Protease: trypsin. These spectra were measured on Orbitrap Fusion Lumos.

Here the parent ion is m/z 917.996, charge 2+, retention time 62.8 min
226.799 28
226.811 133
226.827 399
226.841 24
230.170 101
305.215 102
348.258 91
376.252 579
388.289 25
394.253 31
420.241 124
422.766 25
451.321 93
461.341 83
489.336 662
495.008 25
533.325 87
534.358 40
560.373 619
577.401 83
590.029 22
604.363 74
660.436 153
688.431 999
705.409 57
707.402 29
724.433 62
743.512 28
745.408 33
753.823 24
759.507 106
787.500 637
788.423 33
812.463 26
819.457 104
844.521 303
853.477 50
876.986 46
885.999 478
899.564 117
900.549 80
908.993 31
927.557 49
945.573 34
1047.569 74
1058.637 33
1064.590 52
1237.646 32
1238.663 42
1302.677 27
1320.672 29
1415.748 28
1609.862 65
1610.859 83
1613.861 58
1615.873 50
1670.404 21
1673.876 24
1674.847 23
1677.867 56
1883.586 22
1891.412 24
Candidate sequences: {"(tmtpro)-DIATNVEW(kyn)M(ox)K(tmtpro)": "tentative, 40%", "none of these": "tentative, 60%"}
Observed mass: 1833.977 Da
Matched peaks: {"whole tag": 305.22, "b_1": 420.24, "y_1": 451.32, "b_2": 533.33, "y_2-CH4SO": 534.36, "b_3": 604.36, "b_4": 705.41, "y_3-CH4SO": 724.43, "y_3": 788.42, "b_5": 819.46, "y_4-CH4SO": 853.48, "precursor-CH4SO^2": 886.00, "precursor-H2O^2": 908.99, "b_7": 1047.57, "b_8": 1237.65, "y_8-CH4SO": 1238.66, "y_8": 1302.68, "b_9-CH4SO": 1320.67, "y_9": 1415.75}